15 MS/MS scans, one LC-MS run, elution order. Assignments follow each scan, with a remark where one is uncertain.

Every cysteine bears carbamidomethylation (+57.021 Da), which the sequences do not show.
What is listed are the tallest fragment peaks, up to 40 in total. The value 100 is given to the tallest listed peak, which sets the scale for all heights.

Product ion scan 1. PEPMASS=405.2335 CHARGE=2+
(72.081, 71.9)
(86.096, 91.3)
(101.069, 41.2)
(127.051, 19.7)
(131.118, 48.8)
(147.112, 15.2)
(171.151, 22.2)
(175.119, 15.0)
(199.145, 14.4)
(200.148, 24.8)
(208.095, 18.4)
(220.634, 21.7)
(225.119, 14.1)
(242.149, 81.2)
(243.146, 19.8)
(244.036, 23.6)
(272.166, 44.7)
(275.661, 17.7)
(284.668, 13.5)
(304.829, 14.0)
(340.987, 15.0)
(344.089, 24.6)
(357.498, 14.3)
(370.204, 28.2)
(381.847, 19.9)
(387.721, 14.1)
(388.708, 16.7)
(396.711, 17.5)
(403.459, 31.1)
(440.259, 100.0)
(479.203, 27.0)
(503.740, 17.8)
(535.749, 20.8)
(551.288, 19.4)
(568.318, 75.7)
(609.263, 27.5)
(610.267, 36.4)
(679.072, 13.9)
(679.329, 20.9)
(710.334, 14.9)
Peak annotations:
- y4, 440.26
- immonium L/I, 86.10
- b2, 242.15
- y5, 568.32
- y2, 272.17
- immonium Q, 101.07
- b3, 370.20
- y4²⁺, 220.63
- y5-NH3, 551.29
- y1, 175.12
- b2-NH3, 225.12
- y5²⁺, 284.67
Proposed peptide: LQQPAPR
How sure: probable, 85%
Source protein: ABC-type cobalamin/Iron(III)-siderophore transport system, substrate-binding protein (fhuB, I3R3M4)
Taxon: Haloferax mediterranei

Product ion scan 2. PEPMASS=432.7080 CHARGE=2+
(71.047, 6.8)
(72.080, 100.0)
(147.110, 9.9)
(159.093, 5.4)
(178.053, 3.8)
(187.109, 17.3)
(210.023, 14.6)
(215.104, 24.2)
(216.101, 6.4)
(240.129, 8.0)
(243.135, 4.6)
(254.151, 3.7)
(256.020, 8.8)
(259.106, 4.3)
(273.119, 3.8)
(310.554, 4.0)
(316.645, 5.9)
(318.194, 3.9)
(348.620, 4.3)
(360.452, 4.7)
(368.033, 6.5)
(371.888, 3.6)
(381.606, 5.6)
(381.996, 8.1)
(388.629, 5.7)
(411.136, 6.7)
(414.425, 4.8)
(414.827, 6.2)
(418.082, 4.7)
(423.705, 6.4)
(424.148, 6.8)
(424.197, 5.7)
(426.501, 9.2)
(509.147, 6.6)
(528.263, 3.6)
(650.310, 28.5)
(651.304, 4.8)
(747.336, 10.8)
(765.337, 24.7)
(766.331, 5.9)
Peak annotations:
- immonium V, 72.08
- y5, 650.31
- y6, 765.34
- b2, 215.10
- a2, 187.11
- y6-H2O, 747.34
- p-H2O²⁺, 423.71
- p-NH3²⁺, 424.20
- immonium W, 159.09
Proposed peptide: VDTSWEK
How sure: likely, 80%

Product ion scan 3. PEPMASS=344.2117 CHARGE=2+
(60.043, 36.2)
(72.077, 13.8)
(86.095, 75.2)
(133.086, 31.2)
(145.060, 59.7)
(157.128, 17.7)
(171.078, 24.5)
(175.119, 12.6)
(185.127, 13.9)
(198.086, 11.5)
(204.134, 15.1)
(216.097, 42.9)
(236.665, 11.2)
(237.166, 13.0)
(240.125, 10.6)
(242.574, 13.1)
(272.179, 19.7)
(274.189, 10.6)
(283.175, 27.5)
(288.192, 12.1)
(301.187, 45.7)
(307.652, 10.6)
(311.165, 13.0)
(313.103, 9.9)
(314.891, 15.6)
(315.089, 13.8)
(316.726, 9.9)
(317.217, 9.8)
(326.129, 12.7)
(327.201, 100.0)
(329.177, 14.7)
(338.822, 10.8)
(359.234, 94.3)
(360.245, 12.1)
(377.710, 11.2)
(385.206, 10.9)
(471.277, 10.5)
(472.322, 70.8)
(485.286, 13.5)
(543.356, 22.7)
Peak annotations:
- y3, 359.23
- immonium L/I, 86.10
- y4, 472.32
- b2, 145.06
- a4, 301.19
- b3, 216.10
- y5, 543.36
- b4, 329.18
- AI internal, 185.13
- y1, 175.12
- b3-H2O, 198.09
- y4²⁺, 236.67
Proposed peptide: SGAIALR
How sure: probable, 90%
Source protein: Ribulose bisphosphate carboxylase (rbcL, I3R375)
Taxon: Haloferax mediterranei

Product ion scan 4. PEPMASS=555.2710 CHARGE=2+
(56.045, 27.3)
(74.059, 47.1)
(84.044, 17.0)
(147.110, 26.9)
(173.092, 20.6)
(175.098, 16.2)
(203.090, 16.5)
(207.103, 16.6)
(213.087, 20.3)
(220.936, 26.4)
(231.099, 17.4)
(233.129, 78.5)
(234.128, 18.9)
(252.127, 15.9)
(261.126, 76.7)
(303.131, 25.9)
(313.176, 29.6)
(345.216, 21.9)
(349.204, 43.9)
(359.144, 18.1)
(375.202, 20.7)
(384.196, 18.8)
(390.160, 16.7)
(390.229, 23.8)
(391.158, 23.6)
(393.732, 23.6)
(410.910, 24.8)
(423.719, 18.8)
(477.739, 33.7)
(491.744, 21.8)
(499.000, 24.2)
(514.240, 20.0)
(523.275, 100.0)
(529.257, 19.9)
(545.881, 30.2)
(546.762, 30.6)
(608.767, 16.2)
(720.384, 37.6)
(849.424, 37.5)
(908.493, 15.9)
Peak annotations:
- p-CH4SO²⁺, 523.28
- a2, 233.13
- b2, 261.13
- immonium T, 74.06
- y3, 349.20
- y6, 720.38
- y7, 849.42
- p-NH3²⁺, 546.76
- y1, 147.11
- immonium E-H2O, 84.04
Proposed peptide: M[Oxidation]LEEIETTK
How sure: confident, 98%
Source protein: A-type ATP synthase subunit D (atpD, I3R1D4)
Taxon: Haloferax mediterranei

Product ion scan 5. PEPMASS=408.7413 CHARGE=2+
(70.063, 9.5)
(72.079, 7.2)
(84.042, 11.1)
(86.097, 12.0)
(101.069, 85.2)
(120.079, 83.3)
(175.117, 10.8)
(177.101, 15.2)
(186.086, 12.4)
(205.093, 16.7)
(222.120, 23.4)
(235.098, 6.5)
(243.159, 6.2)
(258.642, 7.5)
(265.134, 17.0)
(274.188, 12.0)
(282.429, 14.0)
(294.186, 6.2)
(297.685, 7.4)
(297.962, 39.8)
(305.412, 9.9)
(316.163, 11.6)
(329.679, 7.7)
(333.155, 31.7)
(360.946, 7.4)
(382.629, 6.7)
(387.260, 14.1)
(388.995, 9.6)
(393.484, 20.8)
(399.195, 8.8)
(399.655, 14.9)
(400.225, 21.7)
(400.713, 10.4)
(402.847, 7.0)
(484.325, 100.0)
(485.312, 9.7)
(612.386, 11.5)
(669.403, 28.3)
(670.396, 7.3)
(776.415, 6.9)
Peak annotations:
- y4, 484.33
- immonium Q, 101.07
- immonium F, 120.08
- b3, 333.16
- y6, 669.40
- p-NH3²⁺, 400.23
- b2, 205.09
- a2, 177.10
- GQ internal, 186.09
- y2, 274.19
- immonium L/I, 86.10
- y5, 612.39
- y1, 175.12
- immonium P, 70.06
- immonium V, 72.08
Proposed peptide: FGQPLVR
How sure: probable, 90%
Source protein: Glycosyltransferase (HFX_1587, I3R4Y3)
Taxon: Haloferax mediterranei

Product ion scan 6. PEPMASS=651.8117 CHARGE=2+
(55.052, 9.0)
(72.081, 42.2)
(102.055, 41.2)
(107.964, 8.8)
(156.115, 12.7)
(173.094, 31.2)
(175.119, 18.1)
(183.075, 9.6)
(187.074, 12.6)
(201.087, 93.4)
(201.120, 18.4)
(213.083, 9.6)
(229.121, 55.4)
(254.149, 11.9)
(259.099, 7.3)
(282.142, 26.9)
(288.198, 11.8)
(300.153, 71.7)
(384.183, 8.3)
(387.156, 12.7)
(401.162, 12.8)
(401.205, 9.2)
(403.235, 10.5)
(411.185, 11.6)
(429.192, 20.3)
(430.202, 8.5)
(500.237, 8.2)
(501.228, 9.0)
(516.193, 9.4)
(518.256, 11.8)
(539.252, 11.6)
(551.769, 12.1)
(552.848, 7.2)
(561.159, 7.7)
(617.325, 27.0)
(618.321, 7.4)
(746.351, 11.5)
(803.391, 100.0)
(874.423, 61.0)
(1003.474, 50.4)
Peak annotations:
- y7, 803.39
- b2, 201.09
- b3, 300.15
- y8, 874.42
- y9, 1003.47
- immonium V, 72.08
- a1, 102.06
- a2, 173.09
- y5, 617.33
- b3-H2O, 282.14
- b4, 429.19
- y1, 175.12
- y10²⁺, 551.77
- y2, 288.20
- y4, 518.26
- b6-H2O, 539.25
- b4-H2O, 411.19
- y3, 403.24
- b2-H2O, 183.08
- a4, 401.21
- y4-NH3, 501.23
- b5, 500.24
Proposed peptide: EAVEAGEVDDLR
How sure: confident, 99%
Source protein: Large ribosomal subunit protein uL3 (rplC, I3R7Q9)
Taxon: Haloferax mediterranei

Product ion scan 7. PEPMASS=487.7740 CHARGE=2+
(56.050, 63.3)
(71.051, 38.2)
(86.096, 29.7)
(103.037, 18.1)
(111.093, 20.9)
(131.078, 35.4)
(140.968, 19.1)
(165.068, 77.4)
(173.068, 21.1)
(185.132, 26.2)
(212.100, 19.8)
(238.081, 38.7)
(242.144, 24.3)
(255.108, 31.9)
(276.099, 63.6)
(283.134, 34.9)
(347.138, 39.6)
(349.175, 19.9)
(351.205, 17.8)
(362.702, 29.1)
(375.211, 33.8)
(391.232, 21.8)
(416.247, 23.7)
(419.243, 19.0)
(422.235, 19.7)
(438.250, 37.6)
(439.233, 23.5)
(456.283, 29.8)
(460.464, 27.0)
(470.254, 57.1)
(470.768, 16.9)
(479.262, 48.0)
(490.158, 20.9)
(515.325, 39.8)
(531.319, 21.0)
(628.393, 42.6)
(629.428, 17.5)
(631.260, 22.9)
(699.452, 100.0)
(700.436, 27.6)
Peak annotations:
- y6, 699.45
- b2, 276.10
- p-NH3²⁺, 479.26
- y4, 515.33
- b3, 347.14
- immonium L/I, 86.10
Proposed peptide: M[Oxidation]QAIVQLR
How sure: probable, 90%
Source protein: Large ribosomal subunit protein uL30 (rpl30P, I3R7N8)
Taxon: Haloferax mediterranei

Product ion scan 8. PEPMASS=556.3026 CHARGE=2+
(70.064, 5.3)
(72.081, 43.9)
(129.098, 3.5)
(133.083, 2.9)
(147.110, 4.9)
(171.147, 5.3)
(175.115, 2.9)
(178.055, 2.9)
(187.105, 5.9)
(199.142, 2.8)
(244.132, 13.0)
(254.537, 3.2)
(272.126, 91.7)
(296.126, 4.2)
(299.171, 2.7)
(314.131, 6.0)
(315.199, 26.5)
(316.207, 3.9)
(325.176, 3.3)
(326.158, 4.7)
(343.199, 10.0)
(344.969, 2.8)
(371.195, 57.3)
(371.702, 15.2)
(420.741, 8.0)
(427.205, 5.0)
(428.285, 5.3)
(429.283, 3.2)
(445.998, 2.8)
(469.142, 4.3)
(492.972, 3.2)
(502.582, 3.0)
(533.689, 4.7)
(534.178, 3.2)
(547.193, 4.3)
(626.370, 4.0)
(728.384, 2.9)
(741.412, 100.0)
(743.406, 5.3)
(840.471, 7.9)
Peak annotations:
- y7, 741.41
- b3, 272.13
- b4, 371.20
- immonium V, 72.08
- y3, 315.20
- a3, 244.13
- a4, 343.20
- y8²⁺, 420.74
- y8, 840.47
- PSE internal, 314.13
- immonium P, 70.06
- y4, 428.29
- VV-CO internal, 171.15
- PSE-H2O internal, 296.13
- VV internal, 199.14
Proposed peptide: GDVVPSEIPAK
How sure: probable, 90%
Source protein: Aldehyde dehydrogenase (putA, I3R3V2)
Taxon: Haloferax mediterranei

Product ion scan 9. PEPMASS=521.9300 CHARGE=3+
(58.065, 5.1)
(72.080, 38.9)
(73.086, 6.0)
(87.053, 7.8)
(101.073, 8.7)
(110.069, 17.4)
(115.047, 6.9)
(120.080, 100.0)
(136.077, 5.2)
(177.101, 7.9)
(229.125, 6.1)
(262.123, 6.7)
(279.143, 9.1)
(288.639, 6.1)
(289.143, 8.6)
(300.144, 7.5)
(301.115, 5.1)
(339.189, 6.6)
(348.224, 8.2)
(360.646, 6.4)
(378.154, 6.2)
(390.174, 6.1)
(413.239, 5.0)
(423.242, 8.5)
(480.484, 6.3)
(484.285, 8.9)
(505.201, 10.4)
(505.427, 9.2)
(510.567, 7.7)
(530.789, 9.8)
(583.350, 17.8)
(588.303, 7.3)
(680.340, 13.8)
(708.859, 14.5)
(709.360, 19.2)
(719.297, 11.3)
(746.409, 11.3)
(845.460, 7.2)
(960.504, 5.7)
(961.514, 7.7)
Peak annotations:
- immonium F, 120.08
- immonium V, 72.08
- y13²⁺ M+1, 709.36
- y5, 583.35
- immonium H, 110.07
- y13²⁺, 708.86
- y12²⁺, 680.34
- y6, 746.41
- b7, 719.30
- b5, 505.20
- y4, 484.29
- y7²⁺, 423.24
- a2, 177.10
- b3, 262.12
- b4, 390.17
- y8, 960.50
- immonium Y, 136.08
- GQD internal, 301.12
Proposed peptide: FGGQDVDVYVHVTK
How sure: confident, 99%
Source protein: Lipoprotein (HFX_1766, I3R5G1)
Taxon: Haloferax mediterranei

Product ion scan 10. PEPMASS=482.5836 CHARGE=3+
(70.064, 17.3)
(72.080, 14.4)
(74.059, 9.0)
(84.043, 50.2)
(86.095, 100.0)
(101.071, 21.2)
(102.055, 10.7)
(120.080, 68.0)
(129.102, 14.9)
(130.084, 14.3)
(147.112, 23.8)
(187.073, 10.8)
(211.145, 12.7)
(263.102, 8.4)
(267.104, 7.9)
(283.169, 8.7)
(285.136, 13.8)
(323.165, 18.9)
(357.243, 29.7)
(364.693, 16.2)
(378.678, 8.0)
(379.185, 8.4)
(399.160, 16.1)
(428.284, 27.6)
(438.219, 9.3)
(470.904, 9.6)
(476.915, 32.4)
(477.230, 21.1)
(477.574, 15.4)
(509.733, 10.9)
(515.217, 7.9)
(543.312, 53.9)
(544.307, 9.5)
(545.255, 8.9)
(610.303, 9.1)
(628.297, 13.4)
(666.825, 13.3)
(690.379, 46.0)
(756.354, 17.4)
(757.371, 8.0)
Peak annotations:
- immonium L/I, 86.10
- immonium F, 120.08
- y5, 543.31
- immonium E-H2O, 84.04
- y6, 690.38
- p-NH3³⁺, 476.92
- y3, 357.24
- y4, 428.28
- y1, 147.11
- immonium Q, 101.07
- b6, 756.35
- immonium P, 70.06
- y1-H2O, 129.10
- y1-NH3, 130.08
- b5, 628.30
- y11²⁺, 666.83
- PL internal, 211.15
- b8²⁺, 509.73
- immonium E, 102.06
- b5-H2O, 610.30
- y1²⁺, 74.06
- b9²⁺, 545.26
- FD internal, 263.10
- b6²⁺, 378.68
Proposed peptide: LFHETQFDAPLK
How sure: confident, 99%

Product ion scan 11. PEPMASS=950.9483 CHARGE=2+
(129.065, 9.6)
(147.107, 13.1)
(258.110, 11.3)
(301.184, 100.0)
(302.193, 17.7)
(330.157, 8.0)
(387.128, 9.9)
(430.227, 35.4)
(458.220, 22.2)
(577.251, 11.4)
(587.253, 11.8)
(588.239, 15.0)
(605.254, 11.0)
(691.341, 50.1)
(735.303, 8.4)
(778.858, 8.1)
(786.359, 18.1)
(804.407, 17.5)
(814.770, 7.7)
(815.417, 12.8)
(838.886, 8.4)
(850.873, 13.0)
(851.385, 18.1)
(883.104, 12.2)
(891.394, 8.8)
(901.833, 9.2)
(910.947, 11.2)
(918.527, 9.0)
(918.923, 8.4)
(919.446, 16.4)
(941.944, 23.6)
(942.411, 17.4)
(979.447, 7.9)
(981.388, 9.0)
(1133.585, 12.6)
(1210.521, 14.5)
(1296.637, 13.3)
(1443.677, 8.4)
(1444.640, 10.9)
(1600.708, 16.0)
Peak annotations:
- y3, 301.18
- y6, 691.34
- y4, 430.23
- p-H2O²⁺, 941.94
- b4, 458.22
- y13²⁺, 786.36
- y7, 804.41
- b13, 1600.71
- b5-NH3, 588.24
- y11, 1296.64
- y14²⁺, 850.87
- y10, 1133.59
- b5-H2O, 587.25
- b5, 605.25
- y12, 1443.68
- b3, 330.16
Proposed peptide: VTEQM[Oxidation]YDTLINFEPGK
How sure: probable, 90%
Source protein: ABC transporter substrate-binding protein (oppA, I3R270)
Taxon: Haloferax mediterranei

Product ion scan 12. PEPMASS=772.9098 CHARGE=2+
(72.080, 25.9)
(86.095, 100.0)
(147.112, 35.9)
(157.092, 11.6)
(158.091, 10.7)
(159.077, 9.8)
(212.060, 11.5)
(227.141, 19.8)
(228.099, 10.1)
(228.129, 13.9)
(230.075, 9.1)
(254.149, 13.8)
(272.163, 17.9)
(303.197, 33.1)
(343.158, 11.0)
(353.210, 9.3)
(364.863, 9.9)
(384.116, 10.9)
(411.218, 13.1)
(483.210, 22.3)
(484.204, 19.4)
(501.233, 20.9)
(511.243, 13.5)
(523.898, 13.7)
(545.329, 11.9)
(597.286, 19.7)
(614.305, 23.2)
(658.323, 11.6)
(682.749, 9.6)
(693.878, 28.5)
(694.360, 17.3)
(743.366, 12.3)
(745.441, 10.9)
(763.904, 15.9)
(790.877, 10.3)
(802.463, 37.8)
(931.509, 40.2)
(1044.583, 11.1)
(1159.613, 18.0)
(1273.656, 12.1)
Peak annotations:
- immonium L/I, 86.10
- y9, 931.51
- y8, 802.46
- y1, 147.11
- y3, 303.20
- y13²⁺, 693.88
- immonium V, 72.08
- b6, 614.31
- b5, 501.23
- b6-NH3, 597.29
- b5-NH3, 484.20
- y11, 1159.61
- b3, 272.16
- p-H2O²⁺, 763.90
- b3-H2O, 254.15
- b7, 743.37
- y12, 1273.66
- y5, 545.33
- y10, 1044.58
- LND internal, 343.16
- y7, 745.44
- b2, 159.08
- ND internal, 230.08
Proposed peptide: SALNDIEGTVELGVK
How sure: confident, 99%
Source protein: Gas vesicle protein F (gvpF, Q02231)
Taxon: Haloferax mediterranei

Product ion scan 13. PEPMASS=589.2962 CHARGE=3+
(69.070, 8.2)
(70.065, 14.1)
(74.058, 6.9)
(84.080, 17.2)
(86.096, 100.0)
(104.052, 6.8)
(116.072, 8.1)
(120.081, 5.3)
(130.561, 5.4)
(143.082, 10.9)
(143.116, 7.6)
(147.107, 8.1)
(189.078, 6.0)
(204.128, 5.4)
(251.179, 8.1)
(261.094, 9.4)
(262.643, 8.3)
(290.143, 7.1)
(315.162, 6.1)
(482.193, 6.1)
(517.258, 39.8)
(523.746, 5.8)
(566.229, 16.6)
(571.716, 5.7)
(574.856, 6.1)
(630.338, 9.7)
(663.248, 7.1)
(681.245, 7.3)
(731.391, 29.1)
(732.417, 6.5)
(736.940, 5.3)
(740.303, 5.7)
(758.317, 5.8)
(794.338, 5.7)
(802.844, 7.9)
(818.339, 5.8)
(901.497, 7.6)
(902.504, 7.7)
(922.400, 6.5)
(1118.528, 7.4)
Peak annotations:
- immonium L/I, 86.10
- y5, 517.26
- y7, 731.39
- immonium K-NH3, 84.08
- immonium P, 70.07
- y6, 630.34
- y9 M+1, 902.50
- y9, 901.50
- b11-H2O, 1118.53
- b6, 681.25
- b6-H2O, 663.25
- immonium M, 104.05
- b9, 922.40
- y3-H2O, 315.16
- b7, 794.34
Proposed peptide: STTMEMIAGLTIPSEGK
How sure: probable, 90%
Source protein: ABC-type D-xylose/L-arabinose transporter (malK, I3R823)
Taxon: Haloferax mediterranei

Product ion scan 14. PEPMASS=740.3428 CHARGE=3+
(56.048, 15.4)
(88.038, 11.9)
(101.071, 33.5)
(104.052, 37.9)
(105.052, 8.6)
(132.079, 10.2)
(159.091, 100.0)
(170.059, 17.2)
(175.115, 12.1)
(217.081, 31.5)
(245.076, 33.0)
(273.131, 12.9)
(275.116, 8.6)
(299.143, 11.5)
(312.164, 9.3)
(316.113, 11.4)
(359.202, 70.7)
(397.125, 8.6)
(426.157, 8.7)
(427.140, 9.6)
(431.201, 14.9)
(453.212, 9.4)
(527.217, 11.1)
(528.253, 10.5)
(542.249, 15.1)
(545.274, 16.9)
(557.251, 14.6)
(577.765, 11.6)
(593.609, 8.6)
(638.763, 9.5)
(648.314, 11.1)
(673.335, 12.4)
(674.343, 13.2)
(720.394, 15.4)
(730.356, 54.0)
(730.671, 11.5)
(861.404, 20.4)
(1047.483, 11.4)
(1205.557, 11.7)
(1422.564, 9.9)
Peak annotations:
- immonium W, 159.09
- y3, 359.20
- y6, 730.36
- immonium M, 104.05
- immonium Q, 101.07
- b2, 245.08
- a2, 217.08
- y7, 861.40
- y4, 545.27
- y7²⁺, 431.20
- b5, 557.25
- y5, 673.34
- y1, 175.12
- a1, 88.04
- y10, 1205.56
- b3, 316.11
- y8, 1047.48
- y4-NH3, 528.25
- b4-NH3, 427.14
- b4-H2O, 426.16
Proposed peptide: DEAQILQSESAWMGQWPSR
How sure: confident, 99%

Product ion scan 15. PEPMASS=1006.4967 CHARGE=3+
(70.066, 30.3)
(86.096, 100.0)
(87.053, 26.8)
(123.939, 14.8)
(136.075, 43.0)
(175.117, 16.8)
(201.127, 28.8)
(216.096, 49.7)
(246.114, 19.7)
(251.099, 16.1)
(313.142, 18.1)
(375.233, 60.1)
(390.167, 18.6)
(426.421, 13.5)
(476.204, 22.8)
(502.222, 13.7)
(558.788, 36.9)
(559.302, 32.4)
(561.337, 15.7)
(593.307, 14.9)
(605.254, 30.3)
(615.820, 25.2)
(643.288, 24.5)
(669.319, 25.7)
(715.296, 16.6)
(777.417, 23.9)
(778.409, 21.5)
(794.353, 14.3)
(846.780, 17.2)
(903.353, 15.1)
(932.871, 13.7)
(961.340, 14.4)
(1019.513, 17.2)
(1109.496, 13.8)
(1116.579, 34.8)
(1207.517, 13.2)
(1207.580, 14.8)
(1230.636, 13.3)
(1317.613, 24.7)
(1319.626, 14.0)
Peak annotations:
- immonium L/I, 86.10
- y3, 375.23
- b2, 216.10
- immonium Y, 136.08
- y10²⁺, 558.79
- y10, 1116.58
- immonium P, 70.07
- b5, 605.25
- y11²⁺, 615.82
- PLETDS internal, 643.29
- y7, 777.42
- b4, 476.20
- PYE internal, 390.17
- y9, 1019.51
- y1, 175.12
- b7-H2O, 715.30
- YS internal, 251.10
- y5, 561.34
- b13-H2O, 1319.63
- y11, 1230.64
- b12-NH3, 1207.52
Proposed peptide: TNPYEGAGTGYLLYSLSNPLETDSVSLR
How sure: probable, 90%
Source protein: Uncharacterized protein (HFX_1054, I3R3G0)
Taxon: Haloferax mediterranei

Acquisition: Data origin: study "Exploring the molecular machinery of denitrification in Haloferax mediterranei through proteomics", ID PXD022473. Sample organism: Haloferax mediterranei ATCC 33500. The sample: strain: R-4 (ATCC 33500); material: membrane fraction (detergent micelles); genotype: wild type; treatment: anaerobic with 50 mM nitrate (denitrifying); time: 6 days anaerobic incubation; medium: 20% salt water with 0.5% yeast extract; extract: Triton X-100 solubilised membrane proteins; method: reversed-phase peptide LC, positive ESI QTOF, Auto MS/MS. Cleaved with trypsin. How were the ions fragmented? By CID.